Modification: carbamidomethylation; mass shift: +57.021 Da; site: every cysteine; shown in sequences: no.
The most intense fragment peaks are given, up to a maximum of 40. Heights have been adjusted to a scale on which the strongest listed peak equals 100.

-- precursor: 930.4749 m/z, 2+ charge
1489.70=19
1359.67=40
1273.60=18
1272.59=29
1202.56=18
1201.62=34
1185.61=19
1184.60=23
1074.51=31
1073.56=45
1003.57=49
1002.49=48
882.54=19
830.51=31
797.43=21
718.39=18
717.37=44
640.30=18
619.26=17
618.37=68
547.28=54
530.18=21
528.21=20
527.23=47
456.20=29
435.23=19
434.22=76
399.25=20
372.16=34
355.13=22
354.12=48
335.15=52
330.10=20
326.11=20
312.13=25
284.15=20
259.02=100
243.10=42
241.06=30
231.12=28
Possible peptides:
#1 EEIESAQAGDIVAIVGMK (0.99)
Theoretical neutral mass: 1858.9346 Da
Error: +0.3 ppm
Share of listed intensity explained: 71%
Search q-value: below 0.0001
From protein: Elongation factor G 2 (fusA2, Q10W80)
Position in protein: 362-379
Residues the ladder does not order: G9-D10, G16-K18
Annotated peaks: 259.02 = b2, 434.22 = y4, 618.37 = y6, 547.28 = y5, 335.15 = y3, 354.12 = b3-H2O, 1002.49 = y10, 1073.56 = y11, 717.37 = y7, 1359.67 = y14, 372.16 = b3, 1201.62 = y12, 830.51 = y8, 1074.51 = y11 isotope, 241.06 = b2-H2O, 1272.59 = y13, 231.12 = a2, 1184.60 = y12-NH3, 530.18 = y5-NH3, 435.23 = y4 isotope, 1185.61 = y12-NH3 isotope, 718.39 = y7 isotope, 1273.60 = y13 isotope, 1202.56 = y12 isotope, 619.26 = y6 isotope

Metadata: The sample was prepared from Trichodesmium erythraeum IMS101. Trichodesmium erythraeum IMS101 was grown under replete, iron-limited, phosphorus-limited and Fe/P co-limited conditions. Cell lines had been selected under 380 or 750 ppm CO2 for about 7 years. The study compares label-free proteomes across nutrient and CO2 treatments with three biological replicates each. Sample conditions: strain: IMS101. Peptides were produced with trypsin as the protease. MS used: Orbitrap Fusion. Fragment tolerance: 0.5 m/z.